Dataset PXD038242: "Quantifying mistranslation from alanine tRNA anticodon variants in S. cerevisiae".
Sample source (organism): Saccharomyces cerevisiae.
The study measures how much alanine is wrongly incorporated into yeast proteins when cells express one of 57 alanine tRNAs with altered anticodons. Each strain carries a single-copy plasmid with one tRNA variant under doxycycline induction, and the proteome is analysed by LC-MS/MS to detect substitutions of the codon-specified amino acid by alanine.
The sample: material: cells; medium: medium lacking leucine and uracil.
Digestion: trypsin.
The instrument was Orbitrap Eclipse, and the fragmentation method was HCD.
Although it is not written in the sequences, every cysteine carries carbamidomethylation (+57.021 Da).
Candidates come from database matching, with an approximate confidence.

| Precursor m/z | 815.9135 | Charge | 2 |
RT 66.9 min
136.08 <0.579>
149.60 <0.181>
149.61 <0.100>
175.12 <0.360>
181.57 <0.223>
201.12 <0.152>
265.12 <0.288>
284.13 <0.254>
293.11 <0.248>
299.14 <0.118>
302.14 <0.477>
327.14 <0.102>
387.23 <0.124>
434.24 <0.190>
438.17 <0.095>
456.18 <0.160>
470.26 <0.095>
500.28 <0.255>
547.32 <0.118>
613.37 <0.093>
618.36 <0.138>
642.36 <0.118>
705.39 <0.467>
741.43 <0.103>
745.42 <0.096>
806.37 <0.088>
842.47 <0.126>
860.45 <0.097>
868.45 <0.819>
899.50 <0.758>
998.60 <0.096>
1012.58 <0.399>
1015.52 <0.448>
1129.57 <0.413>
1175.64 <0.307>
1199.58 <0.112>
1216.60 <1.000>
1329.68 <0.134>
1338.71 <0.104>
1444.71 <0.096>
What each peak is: {"y1 +R": 175.12, "y4 +ATS": 434.24, "y5 +L": 547.32, "y6 +A": 618.36, "y7 +S": 705.39, "y8 +Y": 868.45, "y9 +F": 1015.52, "y10 +N": 1129.57, "y11 +S": 1216.60, "y12 +I": 1329.68, "y13 +D": 1444.71, "b3 +VSD": 302.14, "y11-NH3": 1199.58, "b3-H2O": 284.13, "int. IS": 201.12, "imm Y": 136.08}
Possible sequences:
#1 VSDISNFYSALATSR, 99%
Calculated mass: 1629.7999 Da
Protein match: E3 ubiquitin-protein ligase TOM1 (TOM1, Q03280)
Position in protein: 1444-1458
Precursor neutral mass: 1629.812 Da
Order not fixed by the main ion series: V1-S2, A12-S14